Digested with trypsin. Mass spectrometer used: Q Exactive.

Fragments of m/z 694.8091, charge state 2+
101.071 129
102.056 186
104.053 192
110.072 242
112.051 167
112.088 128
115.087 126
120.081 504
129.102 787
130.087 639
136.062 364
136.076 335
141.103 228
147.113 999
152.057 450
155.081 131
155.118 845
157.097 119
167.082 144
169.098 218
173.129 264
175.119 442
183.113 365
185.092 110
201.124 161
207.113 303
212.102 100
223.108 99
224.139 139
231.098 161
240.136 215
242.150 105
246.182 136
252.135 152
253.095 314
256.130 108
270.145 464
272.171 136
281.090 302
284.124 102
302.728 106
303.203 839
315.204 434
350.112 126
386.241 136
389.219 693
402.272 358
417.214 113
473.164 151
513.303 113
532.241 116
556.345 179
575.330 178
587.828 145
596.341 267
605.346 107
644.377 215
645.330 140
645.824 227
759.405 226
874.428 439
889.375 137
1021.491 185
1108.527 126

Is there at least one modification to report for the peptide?
Yep: phosphorylation on S1.

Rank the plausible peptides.
S(ph)LSFDDNQVGVK
P(correct): 98%

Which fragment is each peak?
147.11,y_1 +K
246.18,y_2 +V
303.20,y_3 +G
402.27,y_4 +V
644.38,y_6 +NQ
759.41,y_7 +D
874.43,y_8 +D
1021.49,y_9 +F
1108.53,y_10 +S
281.09,b_2 +S(ph)L
129.10,y_1-H2O
130.09,y_1-NH3
513.30,y_5-NH3
183.11,b_2-H3PO4
270.15,b_3-H3PO4
350.11,b_3-H2O
417.21,b_4-H3PO4
532.24,b_5-H3PO4
889.38,b_8-H3PO4
253.10,a_2
645.82,precursor-H3PO4++
157.10,int VG
173.13,int LS-CO
201.12,int LS
473.16,int DDNQ
101.07,imm Q
120.08,imm F